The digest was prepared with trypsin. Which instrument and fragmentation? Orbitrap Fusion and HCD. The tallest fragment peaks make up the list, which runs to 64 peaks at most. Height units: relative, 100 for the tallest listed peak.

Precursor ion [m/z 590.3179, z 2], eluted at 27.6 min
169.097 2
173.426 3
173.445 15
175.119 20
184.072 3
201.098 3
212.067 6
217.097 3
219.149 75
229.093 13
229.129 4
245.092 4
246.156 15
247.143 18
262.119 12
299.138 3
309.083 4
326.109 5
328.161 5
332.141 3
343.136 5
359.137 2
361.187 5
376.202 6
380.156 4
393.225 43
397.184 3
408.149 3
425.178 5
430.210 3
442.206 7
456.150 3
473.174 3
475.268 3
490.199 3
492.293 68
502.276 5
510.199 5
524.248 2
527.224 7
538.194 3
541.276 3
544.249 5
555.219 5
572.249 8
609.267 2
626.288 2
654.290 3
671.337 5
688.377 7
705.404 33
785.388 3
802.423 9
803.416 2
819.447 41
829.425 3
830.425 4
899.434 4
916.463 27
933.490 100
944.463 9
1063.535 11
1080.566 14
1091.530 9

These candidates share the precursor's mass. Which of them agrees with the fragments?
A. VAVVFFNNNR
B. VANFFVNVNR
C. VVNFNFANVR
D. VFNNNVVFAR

It's D: VFNNNVVFAR. Match counts for b and y ions: 2 for A, 3 for B, 2 for C and 10 for D.

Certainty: 0.99
Assignments:
933.490 y8
219.149 a2
492.293 y4
393.225 y3
819.447 y7
705.404 y6
916.463 b8-H2O
175.119 y1
247.143 b2
246.156 y2
1080.566 y9
229.093 int NN
262.119 int FN
1063.535 y9-NH3
802.423 y7-NH3
572.249 b5-NH3
688.377 y6-NH3
442.206 int NNNV
376.202 y3-NH3
328.161 int NNV
343.136 int NNN
361.187 b3
201.098 int NN-CO
475.268 y4-NH3